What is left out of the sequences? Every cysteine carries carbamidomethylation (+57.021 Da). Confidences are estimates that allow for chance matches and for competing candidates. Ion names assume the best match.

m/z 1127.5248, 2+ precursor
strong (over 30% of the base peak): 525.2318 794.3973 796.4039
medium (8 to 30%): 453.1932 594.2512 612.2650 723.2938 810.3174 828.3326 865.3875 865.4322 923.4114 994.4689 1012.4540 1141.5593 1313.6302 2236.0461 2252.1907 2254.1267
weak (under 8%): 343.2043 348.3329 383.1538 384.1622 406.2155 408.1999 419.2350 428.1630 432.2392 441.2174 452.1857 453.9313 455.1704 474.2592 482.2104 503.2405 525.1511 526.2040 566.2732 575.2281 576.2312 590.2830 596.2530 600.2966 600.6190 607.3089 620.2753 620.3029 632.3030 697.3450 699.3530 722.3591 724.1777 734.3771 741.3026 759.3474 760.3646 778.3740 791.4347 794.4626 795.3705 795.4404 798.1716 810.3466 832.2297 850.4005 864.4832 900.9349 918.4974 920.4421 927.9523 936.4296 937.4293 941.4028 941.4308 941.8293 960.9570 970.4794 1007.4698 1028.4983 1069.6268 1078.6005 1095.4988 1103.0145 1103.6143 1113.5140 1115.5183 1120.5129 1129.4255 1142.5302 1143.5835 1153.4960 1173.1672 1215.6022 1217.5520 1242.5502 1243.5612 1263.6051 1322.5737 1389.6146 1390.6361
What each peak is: 343.2043: y3, 503.2405: y4, 600.2966: y5, 697.3450: y6, 794.3973: y7, 865.4322: y8, 994.4689: y9, 1141.5593: y10, 1313.6302: y12, 900.9349: y17++, 383.1538: b4, 525.2318: b6, 612.2650: b7, 741.3026: b8, 828.3326: b9, 941.4308: b10, 1012.4540: b11, 1113.5140: b12, 1389.6146: b14, 927.9523: y18-NH3++, 594.2512: b7-H2O, 723.2938: b8-H2O, 810.3174: b9-H2O, 923.4114: b10-H2O, 1095.4988: b12-H2O, 1242.5502: b13-H2O, 1243.5612: b13-NH3
Call: (pyro)-QAAEAASESLATFEAPPPCPAR 0.99
Theoretical neutral mass: 2253.0372 Da
Matched intensity: 56%
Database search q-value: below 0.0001
Organism: Caulobacter vibrioides
Observed mass: 2253.035 Da
Order not fixed by the main ion series: Q1-E4, P20-R22

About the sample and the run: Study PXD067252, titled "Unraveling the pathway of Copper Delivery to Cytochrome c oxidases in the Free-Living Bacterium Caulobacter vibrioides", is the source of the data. Derived from Caulobacter vibrioides NA1000. The protease used was trypsin. Measurements were performed with timsTOF Pro as the instrument.